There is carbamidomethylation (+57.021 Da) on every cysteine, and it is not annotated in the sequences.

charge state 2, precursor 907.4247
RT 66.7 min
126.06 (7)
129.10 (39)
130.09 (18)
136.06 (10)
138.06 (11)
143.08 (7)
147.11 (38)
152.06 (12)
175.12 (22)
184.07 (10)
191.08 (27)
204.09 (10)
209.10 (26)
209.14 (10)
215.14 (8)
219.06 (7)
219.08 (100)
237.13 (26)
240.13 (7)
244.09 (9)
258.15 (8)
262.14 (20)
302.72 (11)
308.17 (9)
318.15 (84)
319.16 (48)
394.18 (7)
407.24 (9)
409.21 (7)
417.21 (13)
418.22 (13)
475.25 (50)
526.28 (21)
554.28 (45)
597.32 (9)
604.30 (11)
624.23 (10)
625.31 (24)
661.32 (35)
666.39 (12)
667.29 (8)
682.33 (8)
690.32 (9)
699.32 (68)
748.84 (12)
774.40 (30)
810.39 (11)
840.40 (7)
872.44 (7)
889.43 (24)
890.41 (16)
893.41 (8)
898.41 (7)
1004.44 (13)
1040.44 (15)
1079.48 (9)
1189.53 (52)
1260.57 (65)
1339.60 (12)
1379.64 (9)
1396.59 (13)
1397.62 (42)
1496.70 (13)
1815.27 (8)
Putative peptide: SMVVHAGQDDLGEGVGDK, probability 0.99
Molecular formula: C74H120N22O29S
Precursor error: +2.0 ppm
Matched intensity: 81%
Protein match: Superoxide dismutase [Cu-Zn] (sod-1, P34697)
Measured neutral mass: 1812.835 Da
Residues whose order the peaks leave open: S1-M2
Peak labels:
129.10: y1-H2O
130.09: y1-NH3
147.11: y1
191.08: a2
209.10: int. HA
209.14: int. VH-CO
219.08: b2
237.13: int. VH
244.09: int. QD
262.14: y2
318.15: b3
319.16: y3
407.24: int. VVHA
417.21: b4
418.22: y4
475.25: y5
526.28: a5
554.28: b5
604.30: y6
625.31: b6
661.32: y7
682.33: b7
690.32: y14-H2O++
699.32: y14++
748.84: y15++
774.40: y8
810.39: b8
889.43: y9
898.41: precursor-H2O++
1004.44: y10
1040.44: b10
1189.53: y12
1260.57: y13
1339.60: b13
1379.64: y14-H2O
1396.59: b14
1397.62: y14
1496.70: y15

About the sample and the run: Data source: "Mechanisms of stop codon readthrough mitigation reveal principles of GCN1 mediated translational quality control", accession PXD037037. The study's record names Caenorhabditis elegans and Homo sapiens. Protease: trypsin. Acquisition: HCD on Q Exactive HF.